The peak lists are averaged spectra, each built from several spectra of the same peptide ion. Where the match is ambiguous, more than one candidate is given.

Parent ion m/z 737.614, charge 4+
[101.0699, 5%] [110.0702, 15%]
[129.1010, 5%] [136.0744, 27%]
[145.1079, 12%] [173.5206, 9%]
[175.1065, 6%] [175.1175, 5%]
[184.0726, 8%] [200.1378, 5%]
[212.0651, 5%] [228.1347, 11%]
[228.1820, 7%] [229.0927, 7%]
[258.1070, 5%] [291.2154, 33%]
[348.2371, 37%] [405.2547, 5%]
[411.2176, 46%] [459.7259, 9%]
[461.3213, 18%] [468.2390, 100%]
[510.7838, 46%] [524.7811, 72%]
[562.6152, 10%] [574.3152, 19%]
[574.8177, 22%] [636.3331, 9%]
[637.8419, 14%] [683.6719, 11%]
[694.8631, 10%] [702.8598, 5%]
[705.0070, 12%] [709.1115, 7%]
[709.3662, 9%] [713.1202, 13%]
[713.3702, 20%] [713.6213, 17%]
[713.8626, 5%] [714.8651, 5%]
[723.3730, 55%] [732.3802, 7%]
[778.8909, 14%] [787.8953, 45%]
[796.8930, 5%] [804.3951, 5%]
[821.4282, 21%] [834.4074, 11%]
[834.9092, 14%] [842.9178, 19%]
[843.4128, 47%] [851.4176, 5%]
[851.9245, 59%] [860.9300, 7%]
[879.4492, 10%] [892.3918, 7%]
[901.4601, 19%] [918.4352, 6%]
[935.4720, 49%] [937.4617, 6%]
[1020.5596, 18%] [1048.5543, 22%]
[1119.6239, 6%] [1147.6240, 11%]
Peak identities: 101.0699 (imm. Q) | 136.0744 (imm. Y) | 145.1079 (whole tag) | 200.1378 (NL-CO internal) | 228.1347 (NL internal) | 229.0927 (GNG internal) | 258.1070 (QE internal) | 291.2154 (y1) | 348.2371 (y2) | 411.2176 (b5^2) | 459.7259 (b6-NH3^2) | 461.3213 (y3) | 468.2390 (b6^2) | 524.7811 (b7^2) | 574.3152 (b8^2) | 574.8177 (y10^2) | 637.8419 (y12-H3PO4^2) | 694.8631 (y13-H3PO4^2) | 702.8598 (b10^2) | 713.1202 (p-H3PO4^4) | 713.3702 (p-H3PO4^4 13C) | 713.6213 (p-H3PO4^4 13C2) | 713.8626 (p-H3PO4^4 13C3) | 723.3730 (y14-H3PO4^2) | 787.8953 (y15-H3PO4^2) | 804.3951 (b5-NH3) | 821.4282 (b5) | 851.4176 (b14-H3PO4^2) | 851.9245 (y16-H3PO4^2) | 879.4492 (y8) | 892.3918 (y16-NH3^2) | 901.4601 (y17-H3PO4^2) | 935.4720 (b6) | 1020.5596 (a7) | 1048.5543 (b7) | 1119.6239 (a8) | 1147.6240 (b8)
Suggested sequence: [iTRAQ4plex]-YRELDNLVQEGNGS[Phospho]RLGGGSC[Carbamidomethyl]LGK[iTRAQ4plex]
Match confidence: 0.95
Modified residues: an iTRAQ 4-plex tag on the N-terminus, phosphorylation on S14, carbamidomethylation on C21 and an iTRAQ 4-plex tag on K24
Chemical formula: C114[13C]6H200N37[15N]2O43PS
Monoisotopic mass: 2946.4263 Da
Bonds covered: 10 of 23
Stretches of unproven order: Y1-D5, Q9-E10, G11-S14, R15-L16, G17-C21

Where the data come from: organism=Plasmodium falciparum. MS2 fragmentation method: HCD.